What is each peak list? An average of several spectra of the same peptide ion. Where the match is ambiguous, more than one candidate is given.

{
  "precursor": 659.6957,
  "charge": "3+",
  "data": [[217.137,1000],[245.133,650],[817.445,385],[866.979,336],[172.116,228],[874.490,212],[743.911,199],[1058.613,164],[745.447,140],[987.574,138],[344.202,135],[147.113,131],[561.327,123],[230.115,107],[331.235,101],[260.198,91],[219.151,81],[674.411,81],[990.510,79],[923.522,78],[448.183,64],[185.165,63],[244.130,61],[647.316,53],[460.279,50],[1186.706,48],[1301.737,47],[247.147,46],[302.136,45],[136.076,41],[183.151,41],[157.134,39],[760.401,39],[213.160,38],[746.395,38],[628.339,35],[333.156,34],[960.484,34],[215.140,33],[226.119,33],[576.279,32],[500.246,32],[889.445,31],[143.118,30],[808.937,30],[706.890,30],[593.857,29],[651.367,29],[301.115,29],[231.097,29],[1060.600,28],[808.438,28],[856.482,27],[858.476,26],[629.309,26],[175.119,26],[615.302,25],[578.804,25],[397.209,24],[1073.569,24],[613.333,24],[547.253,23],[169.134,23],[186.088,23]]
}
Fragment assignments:
* 147.113 = y1
* 185.165 = internal LV-CO
* 186.088 = internal GQ
* 213.160 = internal LV
* 215.140 = internal LT
* 217.137 = a2
* 219.151 = internal VF-CO
* 231.097 = internal TE
* 244.130 = internal DK
* 245.133 = b2
* 247.147 = internal VF
* 260.198 = y2
* 301.115 = internal GQD
* 302.136 = internal TEA
* 331.235 = y3
* 333.156 = internal FGQ
* 344.202 = b3
* 448.183 = internal FGQD
* 460.279 = y4
* 561.327 = y5
* 593.857 = y11^2+
* 651.367 = y12^2+
* 674.411 = y6
* 706.890 = y13-NH3^2+
* 743.911 = y14^2+
* 745.447 = y7
* 808.438 = y15-H2O^2+
* 808.937 = y15-NH3^2+
* 817.445 = y15^2+
* 856.482 = y8-H2O
* 866.979 = y16^2+
* 874.490 = y8
* 923.522 = y17^2+
* 987.574 = y9
* 990.510 = b9
* 1058.613 = y10
* 1186.706 = y11
* 1301.737 = y12
Plausible peptides: {"MLVFGQDKAIEALTEAIK": "very strong, 99%"}
Calculated mass: 1976.0652 Da; Intensity explained: 82%; Organism: Escherichia coli; Stretches of unproven order: G5-Q6

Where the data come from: organism=Escherichia coli. Ion dissociation was performed by HCD.